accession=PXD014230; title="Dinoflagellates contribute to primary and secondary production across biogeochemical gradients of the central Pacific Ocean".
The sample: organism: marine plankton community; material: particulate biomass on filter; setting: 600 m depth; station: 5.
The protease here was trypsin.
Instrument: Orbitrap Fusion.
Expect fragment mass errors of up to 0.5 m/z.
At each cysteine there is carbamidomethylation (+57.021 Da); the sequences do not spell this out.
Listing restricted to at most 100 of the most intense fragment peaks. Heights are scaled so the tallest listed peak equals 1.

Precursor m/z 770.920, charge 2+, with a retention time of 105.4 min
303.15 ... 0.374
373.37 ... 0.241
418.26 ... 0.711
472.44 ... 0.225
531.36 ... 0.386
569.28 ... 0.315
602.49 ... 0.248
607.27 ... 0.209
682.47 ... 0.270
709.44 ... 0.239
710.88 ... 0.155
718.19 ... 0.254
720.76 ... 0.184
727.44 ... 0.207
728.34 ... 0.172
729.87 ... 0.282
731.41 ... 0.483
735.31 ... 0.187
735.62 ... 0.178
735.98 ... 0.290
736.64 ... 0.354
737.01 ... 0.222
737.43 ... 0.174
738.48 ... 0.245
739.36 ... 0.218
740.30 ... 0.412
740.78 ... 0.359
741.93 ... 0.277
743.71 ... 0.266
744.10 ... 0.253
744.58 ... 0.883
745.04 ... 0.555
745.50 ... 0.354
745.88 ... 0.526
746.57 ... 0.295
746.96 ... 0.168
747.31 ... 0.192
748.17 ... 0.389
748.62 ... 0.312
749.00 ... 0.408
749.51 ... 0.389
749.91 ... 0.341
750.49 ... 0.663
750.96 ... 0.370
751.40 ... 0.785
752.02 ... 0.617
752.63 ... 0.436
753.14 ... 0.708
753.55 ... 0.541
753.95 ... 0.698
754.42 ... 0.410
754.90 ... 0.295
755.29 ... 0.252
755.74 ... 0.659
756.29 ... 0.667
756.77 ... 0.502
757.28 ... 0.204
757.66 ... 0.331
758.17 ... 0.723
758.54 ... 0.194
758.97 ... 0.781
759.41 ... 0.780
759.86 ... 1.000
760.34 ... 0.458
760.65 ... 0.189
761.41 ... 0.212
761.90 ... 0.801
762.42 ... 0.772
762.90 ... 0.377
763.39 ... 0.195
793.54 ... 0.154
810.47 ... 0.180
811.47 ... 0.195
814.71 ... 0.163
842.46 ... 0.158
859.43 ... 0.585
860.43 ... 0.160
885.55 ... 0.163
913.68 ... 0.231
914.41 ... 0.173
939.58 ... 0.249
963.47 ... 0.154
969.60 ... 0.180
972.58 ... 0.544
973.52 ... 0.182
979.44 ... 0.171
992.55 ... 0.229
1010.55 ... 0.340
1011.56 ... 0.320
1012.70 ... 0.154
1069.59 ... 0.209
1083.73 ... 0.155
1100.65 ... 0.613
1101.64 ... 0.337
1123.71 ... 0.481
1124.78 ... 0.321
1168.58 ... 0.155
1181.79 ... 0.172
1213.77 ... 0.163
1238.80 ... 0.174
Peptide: LDVIQLQEALDQR
How sure: 99%
Calculated mass: 1539.8257 Da; Bond coverage: 9 of 12; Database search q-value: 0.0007
Peak annotations: 303.15 y2 | 418.26 y3 | 531.36 y4 | 569.28 b5 | 602.49 y5 | 682.47 b6 | 731.41 y6 | 761.90 precursor-H2O++ | 793.54 b7-NH3 | 810.47 b7 | 842.46 y7-NH3 | 859.43 y7 | 860.43 y7 iso1 | 939.58 b8 | 972.58 y8 | 973.52 y8 iso1 | 992.55 b9-H2O | 1010.55 b9 | 1100.65 y9 | 1101.64 y9 iso1 | 1123.71 b10 | 1124.78 b10 iso1 | 1213.77 y10 | 1238.80 b11